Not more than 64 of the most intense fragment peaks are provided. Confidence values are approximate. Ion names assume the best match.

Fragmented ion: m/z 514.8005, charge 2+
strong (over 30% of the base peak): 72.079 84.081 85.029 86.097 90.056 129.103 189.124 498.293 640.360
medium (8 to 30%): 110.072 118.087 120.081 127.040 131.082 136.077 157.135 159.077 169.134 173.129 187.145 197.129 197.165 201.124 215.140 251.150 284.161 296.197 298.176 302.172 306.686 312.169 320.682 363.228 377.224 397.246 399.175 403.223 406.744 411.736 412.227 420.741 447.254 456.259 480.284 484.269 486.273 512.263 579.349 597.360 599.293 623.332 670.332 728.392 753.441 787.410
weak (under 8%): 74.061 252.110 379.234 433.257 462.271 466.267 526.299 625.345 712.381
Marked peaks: y1 +V = 118.087, y2 +A = 189.124, y5 +HLS = 526.299, y7 +FN = 787.410, b5 = 640.360, b5 2+ = 320.682, b6 +L = 753.441, b6 2+ = 377.224, b7 2+ +S = 420.741, b8 2+ +A = 456.259, b4-NH3 = 486.273, b5-NH3 = 623.332, b5-NH3 2+ = 312.169, b7-H2O 2+ = 411.736, b7-NH3 2+ = 412.227, b8-H2O 2+ = 447.254, FNH internal = 399.175, LFNH internal = 512.263, immonium V = 72.079, immonium K-NH3 = 84.081, immonium L/I = 86.097, immonium H = 110.072, immonium F = 120.081
Likeliest peptide: KLFNHLSAV 0.99
Error: +4.8 ppm
Cleavages seen: 6 of 8
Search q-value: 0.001
Protein's organism: Homo sapiens
Measured neutral mass: 1027.586 Da
Order not fixed by the main ion series: K1-L2, F3-N4

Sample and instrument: The biological source of the sample is Homo sapiens. The sample: extract: MHC class I immunoprecipitated peptides. No protease was used to prepare these peptides. MS instrument: orbitrap.